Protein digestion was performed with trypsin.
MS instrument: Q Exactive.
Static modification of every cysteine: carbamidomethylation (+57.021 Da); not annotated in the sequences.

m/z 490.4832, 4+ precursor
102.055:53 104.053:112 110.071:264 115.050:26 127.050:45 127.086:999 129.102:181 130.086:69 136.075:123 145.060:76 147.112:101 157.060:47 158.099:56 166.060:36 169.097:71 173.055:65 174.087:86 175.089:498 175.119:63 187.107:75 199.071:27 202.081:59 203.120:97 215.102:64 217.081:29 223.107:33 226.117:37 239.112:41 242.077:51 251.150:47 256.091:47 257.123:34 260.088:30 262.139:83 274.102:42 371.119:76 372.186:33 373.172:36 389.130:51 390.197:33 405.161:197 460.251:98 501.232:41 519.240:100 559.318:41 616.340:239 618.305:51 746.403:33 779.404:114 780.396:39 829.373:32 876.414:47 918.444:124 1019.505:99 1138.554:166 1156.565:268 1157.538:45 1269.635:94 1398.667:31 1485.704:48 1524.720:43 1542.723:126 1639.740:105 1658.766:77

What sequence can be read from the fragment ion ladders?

Precursor (4+) at m/z 490.4832: neutral mass 1957.904 Da.

y series, read from the C-terminus, beginning at water plus a proton (19.018):
y1 147.112: +128.094 = K
y2 262.139: +115.027 = D
y3 390.197: +128.058 = Q
y4 519.240: +129.043 = E
y5 618.305: +99.065 = V
y6 746.403: +128.098 = K
y8 918.444: +172.041 = maybe D + G; order not shown
y9 1019.505: +101.061 = T
y10 1156.565: +137.060 = H
y11 1269.635: +113.070 = L/I
y12 1398.667: +129.032 = E
y13 1485.704: +87.037 = S
y14 1542.723: +57.019 = G
Subtracting the last y ion from MH+: 416.19 = a gap of unknown composition

Result: [gap 416.19]GSELHT[gap 172.041]KVEQDK, incomplete where a mass is shown. Leu and Ile weigh the same, so both are written L.

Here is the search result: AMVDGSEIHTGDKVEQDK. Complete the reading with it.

416.19 = AMVD (calculated 416.173)
172.041 = GD (calculated 172.048)
Total: 1957.905 Da calculated, 1957.904 Da from the precursor.

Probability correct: 99%
Matched peaks:
147.112: y1
262.139: y2
390.197: y3
519.240: y4
618.305: y5
746.403: y6
918.444: y8
1019.505: y9
1156.565: y10
1269.635: y11
1398.667: y12
1485.704: y13
1542.723: y14
829.373: y15(2+)
129.102: y1-H2O
130.086: y1-NH3
372.186: y3-H2O
373.172: y3-NH3
501.232: y4-H2O
1138.554: y10-H2O
1524.720: y14-H2O
1639.740: y15-H2O
175.089: a2
127.050: GS-H2O internal
145.060: GS internal
173.055: DG internal
187.107: VD-CO internal
199.071: SE-H2O internal
215.102: VD internal
217.081: SE internal
239.112: HT internal
242.077: DGS-H2O internal
251.150: IH internal
256.091: GSE-H2O internal
260.088: DGS internal
274.102: GSE internal
389.130: DGSE internal
102.055: E immonium
104.053: M immonium
110.071: H immonium
Looks chimeric with: NSYGVGVER [z=2] - y1 175.119, b2 202.081, y4 460.251, y5 559.318, y6 616.340, y7 779.404